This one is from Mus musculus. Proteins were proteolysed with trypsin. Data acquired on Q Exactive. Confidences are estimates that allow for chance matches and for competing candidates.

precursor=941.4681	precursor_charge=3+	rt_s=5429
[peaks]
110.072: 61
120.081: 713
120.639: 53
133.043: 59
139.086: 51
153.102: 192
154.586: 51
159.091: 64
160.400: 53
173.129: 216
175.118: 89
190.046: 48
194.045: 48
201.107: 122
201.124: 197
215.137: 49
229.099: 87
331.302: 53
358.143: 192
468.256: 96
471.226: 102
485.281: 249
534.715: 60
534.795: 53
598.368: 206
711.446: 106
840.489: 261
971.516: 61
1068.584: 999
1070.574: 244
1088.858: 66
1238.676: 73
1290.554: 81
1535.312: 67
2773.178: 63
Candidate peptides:
1. SLEWDKELC[Carbamidomethyl]EFFGIPMEILPNVR (0.90)
Modified residues: carbamidomethylation on C9 | Chemical formula: C129H196N30O37S2 | Precursor error: +0.2 ppm | Bond coverage: 10 of 22 | Source protein: Glycerol kinase (Gk, Q64516) | Protein positions: 212-234 | Taxon: Mus musculus | Peptide ends: one end was not made by the enzyme
Labelled peaks: 120.081 is Imm-F, 133.043 is Imm-C(cam), 159.091 is Imm-W, 173.129 is a2, 175.118 is y1, 201.124 is b2, 229.099 is int PM, 358.143 is int PME, 468.256 is y4-NH3, 471.226 is int IPME, 485.281 is y4, 534.795 is y9^2, 598.368 is y5, 711.446 is y6, 840.489 is y7, 971.516 is y8, 1068.584 is y9, 1238.676 is y11, 1290.554 is b10